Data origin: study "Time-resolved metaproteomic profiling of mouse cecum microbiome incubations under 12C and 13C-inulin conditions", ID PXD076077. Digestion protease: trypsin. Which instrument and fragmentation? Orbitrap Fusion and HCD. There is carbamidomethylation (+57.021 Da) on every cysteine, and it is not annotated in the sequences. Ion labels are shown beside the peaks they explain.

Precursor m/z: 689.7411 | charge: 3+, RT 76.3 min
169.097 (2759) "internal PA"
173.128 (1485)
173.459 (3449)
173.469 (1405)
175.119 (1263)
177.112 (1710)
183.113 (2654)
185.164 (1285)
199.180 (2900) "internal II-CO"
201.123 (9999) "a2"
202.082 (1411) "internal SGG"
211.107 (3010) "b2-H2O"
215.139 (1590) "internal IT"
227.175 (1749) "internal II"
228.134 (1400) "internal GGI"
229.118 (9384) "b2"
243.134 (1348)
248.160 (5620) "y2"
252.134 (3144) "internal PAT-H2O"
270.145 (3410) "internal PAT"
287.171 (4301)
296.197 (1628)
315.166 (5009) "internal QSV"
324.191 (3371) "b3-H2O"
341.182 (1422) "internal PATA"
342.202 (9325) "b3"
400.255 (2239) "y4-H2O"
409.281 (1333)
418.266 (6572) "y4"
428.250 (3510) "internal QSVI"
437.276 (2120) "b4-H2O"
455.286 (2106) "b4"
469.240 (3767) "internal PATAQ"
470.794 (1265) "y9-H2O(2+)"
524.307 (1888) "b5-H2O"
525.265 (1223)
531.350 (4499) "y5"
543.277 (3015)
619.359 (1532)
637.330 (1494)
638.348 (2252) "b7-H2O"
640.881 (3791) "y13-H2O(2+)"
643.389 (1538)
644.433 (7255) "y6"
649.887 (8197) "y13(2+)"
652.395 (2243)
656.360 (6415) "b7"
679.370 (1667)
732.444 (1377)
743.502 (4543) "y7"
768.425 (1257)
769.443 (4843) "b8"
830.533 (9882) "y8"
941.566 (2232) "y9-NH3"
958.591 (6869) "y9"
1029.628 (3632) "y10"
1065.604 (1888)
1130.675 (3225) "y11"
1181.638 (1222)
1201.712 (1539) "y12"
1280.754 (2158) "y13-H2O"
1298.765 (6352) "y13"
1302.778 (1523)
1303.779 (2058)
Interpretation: EVIISGGIPATAQSVILGITK (99%)
Modified residues: none | Monoisotopic mass: 2066.1987 Da | Precursor error: +1.3 ppm | Matched intensity: 79% | Bonds covered: 15 of 20 | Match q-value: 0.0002 | Observed mass: 2066.201 Da | Order taken from the database: E1-V2, S5-G7, G18-I19, T20-K21